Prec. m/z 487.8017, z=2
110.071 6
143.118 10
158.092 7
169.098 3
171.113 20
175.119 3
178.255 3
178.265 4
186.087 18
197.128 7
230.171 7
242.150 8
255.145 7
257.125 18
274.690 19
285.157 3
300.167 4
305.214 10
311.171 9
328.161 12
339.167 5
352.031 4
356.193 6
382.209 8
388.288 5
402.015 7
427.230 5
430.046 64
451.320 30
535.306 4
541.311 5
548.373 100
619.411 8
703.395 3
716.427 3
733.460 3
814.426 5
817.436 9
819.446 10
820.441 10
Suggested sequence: VAANAPK[+304.2071] (confidence 98%)
Formula: C37[13C]7H76N10[15N]2O12
Calculated mass: 973.5881 Da
Mass error: +0.7 ppm
Backbone bonds with an ion: 5 of 6
Order taken from the database: V1-A2
Fragment matches:
451.320	y1
548.373	y2
619.411	y3
733.460	y4
171.113	b2
242.150	b3
356.193	b4
427.230	b5
716.427	y4-NH3
339.167	b4-NH3
143.118	a2
158.092	internal AN-CO
169.098	internal AP
186.087	internal AN
257.125	internal AAN
328.161	internal AANA
305.214	intact tag

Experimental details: The sample under study is from Mus musculus. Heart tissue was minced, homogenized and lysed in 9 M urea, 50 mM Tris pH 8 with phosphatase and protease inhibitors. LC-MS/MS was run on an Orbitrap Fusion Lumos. Sample conditions: material: heart. enzyme=trypsin. These are HCD spectra acquired on Orbitrap Fusion Lumos.